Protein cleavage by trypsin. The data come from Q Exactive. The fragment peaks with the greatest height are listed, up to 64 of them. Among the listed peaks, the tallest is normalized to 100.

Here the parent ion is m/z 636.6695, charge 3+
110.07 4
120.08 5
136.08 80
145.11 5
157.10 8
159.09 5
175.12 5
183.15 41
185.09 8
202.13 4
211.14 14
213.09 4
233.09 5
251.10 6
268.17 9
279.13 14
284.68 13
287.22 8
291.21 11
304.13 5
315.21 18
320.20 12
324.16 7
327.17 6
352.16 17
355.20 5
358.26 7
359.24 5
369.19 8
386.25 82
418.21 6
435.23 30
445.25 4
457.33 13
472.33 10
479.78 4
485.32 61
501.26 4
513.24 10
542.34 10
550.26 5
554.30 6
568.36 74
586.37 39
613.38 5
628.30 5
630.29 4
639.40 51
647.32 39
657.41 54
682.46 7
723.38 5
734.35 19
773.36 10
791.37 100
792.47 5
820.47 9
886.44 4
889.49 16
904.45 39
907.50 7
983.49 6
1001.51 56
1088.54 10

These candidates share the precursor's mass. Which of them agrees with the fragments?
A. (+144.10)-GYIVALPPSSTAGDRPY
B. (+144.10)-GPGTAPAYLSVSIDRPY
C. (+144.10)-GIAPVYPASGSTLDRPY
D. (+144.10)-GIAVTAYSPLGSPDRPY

(+144.10)-GIAVTAYSPLGSPDRPY, candidate D. Matches (b and y ions) = 4 for A, 4 for B, 6 for C and 19 for D.

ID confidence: 99%
Fragment matches:
y(2) +PY	279.13
y(3) +R	435.23
y(4) +D	550.26
y(5) +P	647.32
y(5)^2	324.16
y(6) +S	734.35
y(7) +G	791.37
y(8) +L	904.45
y(9) +P	1001.51
y(9)^2	501.26
y(10) +S	1088.54
b(1) +(+144.10)-G	202.13
b(2) +I	315.21
b(3) +A	386.25
b(4) +V	485.32
b(5) +T	586.37
b(6) +A	657.41
b(7) +Y	820.47
b(8) +S	907.50
y(3)-NH3	418.21
y(5)-NH3	630.29
y(7)-H2O	773.36
y(8)-H2O	886.44
y(9)-H2O	983.49
b(5)-H2O	568.36
b(6)-H2O	639.40
b(8)-H2O	889.49
a(2)	287.22
a(3)	358.26
a(4)	457.33
a(7)	792.47
internal SP-CO	157.10
internal PL-CO	183.15
internal SP	185.09
internal PL	211.14
internal PD	213.09
internal YS-H2O	233.09
internal YS	251.10
internal PLG	268.17
internal SPLG	355.20
internal PDR	369.19
imm(Y)	136.08
whole tag	145.11